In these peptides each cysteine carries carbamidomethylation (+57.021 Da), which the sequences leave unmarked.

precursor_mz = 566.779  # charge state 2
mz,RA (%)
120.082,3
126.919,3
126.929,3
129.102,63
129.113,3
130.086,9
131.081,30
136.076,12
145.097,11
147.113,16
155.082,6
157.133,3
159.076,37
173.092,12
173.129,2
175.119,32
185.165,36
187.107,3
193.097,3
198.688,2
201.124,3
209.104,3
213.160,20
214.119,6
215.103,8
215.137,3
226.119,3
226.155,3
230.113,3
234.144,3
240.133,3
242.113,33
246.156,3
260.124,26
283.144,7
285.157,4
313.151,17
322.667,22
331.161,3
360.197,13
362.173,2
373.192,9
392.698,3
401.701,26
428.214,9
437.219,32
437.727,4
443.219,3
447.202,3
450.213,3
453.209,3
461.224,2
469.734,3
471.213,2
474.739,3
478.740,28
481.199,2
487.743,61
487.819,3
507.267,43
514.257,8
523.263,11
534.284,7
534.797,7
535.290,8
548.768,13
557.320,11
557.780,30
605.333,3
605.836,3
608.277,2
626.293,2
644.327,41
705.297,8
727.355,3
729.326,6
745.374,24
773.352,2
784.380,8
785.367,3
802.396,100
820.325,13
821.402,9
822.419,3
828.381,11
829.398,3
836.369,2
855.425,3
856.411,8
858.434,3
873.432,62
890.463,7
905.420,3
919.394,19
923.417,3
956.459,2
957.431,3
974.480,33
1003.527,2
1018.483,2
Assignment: SATAGTHFNAR
Confidence: 99%
Modifications: none; Chemical formula: C47H73N17O16; Monoisotopic mass: 1131.5421 Da; Cleavages seen: 10 of 10; Protein: N-acetylgalactosamine kinase (Galk2, A0A2B4RPJ4); Observed mass: 1131.543 Da
Annotation: 802.396 is y7, 873.432 is y8, 487.743 is y9²⁺, 507.267 is y4, 644.327 is y5, 159.076 is b2, 242.113 is b3-H2O, 974.480 is y9, 437.219 is y8²⁺, 175.119 is y1, 131.081 is a2, 478.740 is y9-H2O²⁺, 401.701 is y7²⁺, 260.124 is b3, 745.374 is y6, 322.667 is y5²⁺, 313.151 is b4-H2O, 360.197 is y3, 173.092 is int. AT, 145.097 is int. AT-CO, 523.263 is y10²⁺, 373.192 is y6²⁺, 428.214 is y8-H2O²⁺, 514.257 is y10-H2O²⁺, 856.411 is y8-NH3, 784.380 is y7-H2O, 155.082 is int. AT-H2O, 246.156 is y2, 392.698 is y7-H2O²⁺, 785.367 is y7-NH3, 855.425 is y8-H2O, 230.113 is int. TAG, 120.082 is immonium F, 331.161 is b4, 129.113 is immonium R, 773.352 is b8, 626.293 is b7, 608.277 is b7-H2O

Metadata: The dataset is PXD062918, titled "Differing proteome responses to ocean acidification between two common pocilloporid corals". Taxonomy: Stylophora pistillata. Sample conditions: material: whole body tissue; treatment: seawater pCO2 ~940 ppm; time: 62 days; medium: seawater at 28 C; method: Q Exactive HF, label-free. Proteolytic enzyme: trypsin. Note that fragmentation was by HCD.